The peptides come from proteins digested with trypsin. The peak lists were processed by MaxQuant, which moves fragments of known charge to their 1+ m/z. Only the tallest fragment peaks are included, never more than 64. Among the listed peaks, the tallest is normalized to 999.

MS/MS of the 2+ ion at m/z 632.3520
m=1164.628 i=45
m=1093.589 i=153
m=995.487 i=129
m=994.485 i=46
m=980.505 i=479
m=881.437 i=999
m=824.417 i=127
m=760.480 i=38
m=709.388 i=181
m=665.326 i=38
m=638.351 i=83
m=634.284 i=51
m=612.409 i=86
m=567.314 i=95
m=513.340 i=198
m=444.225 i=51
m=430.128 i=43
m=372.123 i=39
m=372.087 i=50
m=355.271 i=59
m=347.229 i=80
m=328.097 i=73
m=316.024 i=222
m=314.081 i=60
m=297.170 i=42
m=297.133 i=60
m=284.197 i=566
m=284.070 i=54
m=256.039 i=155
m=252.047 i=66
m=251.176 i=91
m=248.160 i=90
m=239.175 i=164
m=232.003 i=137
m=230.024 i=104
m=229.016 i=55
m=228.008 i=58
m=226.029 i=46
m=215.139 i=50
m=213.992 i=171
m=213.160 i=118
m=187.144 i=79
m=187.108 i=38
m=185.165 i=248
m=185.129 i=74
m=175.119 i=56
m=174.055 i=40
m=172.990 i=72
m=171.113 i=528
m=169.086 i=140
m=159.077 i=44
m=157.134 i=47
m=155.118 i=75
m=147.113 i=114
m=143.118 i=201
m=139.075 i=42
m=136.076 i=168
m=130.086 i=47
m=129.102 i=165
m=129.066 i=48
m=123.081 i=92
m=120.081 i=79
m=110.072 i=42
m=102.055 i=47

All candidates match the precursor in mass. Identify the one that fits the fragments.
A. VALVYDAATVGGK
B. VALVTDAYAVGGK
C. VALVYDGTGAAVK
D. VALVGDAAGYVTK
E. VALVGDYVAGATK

The answer is VALVGDAAGYVTK, option D. A count of matched b and y ions gives 7 for A, 7 for B, 7 for C, 13 for D and 10 for E.

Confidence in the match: 0.99
Assignments: internal AG at 129.07 | y1-18 at 129.10 | y1-17 at 130.09 | Y immonium at 136.08 | a2 at 143.12 | y1 at 147.11 | internal AL-28 at 157.13 | b2 at 171.11 | internal AL at 185.13 | internal LV-28 at 185.17 | internal LV at 213.16 | y2 at 248.16 | b3 at 284.20 | y3 at 347.23 | y5 at 567.31 | y6 at 638.35 | y7 at 709.39 | y8 at 824.42 | y9 at 881.44 | y10 at 980.51 | y11 at 1093.59 | y12 at 1164.63